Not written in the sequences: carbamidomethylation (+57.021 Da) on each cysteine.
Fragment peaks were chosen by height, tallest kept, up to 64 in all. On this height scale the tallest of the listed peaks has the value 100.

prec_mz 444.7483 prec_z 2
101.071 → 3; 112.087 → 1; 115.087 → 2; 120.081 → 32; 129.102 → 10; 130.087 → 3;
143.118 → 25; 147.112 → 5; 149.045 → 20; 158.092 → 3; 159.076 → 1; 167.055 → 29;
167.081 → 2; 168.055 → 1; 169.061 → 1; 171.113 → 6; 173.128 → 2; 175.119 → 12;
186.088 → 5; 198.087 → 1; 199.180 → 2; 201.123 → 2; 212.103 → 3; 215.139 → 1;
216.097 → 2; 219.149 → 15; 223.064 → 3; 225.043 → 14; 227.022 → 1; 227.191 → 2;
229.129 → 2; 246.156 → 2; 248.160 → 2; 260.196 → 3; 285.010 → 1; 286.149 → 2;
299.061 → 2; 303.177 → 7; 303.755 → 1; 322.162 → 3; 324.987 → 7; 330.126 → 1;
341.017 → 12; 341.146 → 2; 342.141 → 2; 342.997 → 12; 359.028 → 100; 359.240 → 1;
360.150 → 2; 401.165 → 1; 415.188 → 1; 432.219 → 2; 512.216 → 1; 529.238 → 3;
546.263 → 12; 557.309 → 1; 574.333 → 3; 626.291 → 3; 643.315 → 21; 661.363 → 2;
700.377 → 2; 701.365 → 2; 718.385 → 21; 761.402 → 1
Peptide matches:
1) AVGSQSLAR - firm
Modified residues: none; Formula: C36H65N13O13; Cleavages seen: 6 of 8; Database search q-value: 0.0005; Order taken from the database: A1-V2, Q5-S6
Identified fragments: 101.07 -> imm. Q | 112.09 -> imm. R-NH3 | 143.12 -> a2 | 158.09 -> y1-NH3 | 171.11 -> b2 | 175.12 -> y1 | 229.13 -> y2-NH3 | 246.16 -> y2 | 359.24 -> y3 | 557.31 -> y5-NH3 | 574.33 -> y5 | 661.36 -> y6 | 700.38 -> y7-H2O | 718.39 -> y7

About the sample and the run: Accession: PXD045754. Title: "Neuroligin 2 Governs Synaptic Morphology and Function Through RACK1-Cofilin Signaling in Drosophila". In terms of species, the sample is from Drosophila melanogaster. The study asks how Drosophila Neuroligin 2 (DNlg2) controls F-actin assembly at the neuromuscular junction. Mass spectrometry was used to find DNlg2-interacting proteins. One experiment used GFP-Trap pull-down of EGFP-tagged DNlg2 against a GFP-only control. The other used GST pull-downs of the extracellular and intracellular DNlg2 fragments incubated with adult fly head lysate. Recorded for this sample: extract: affinity pull-down. Digestion of the proteins employed trypsin. For these measurements the instrument was Q Exactive and fragmentation was done by HCD.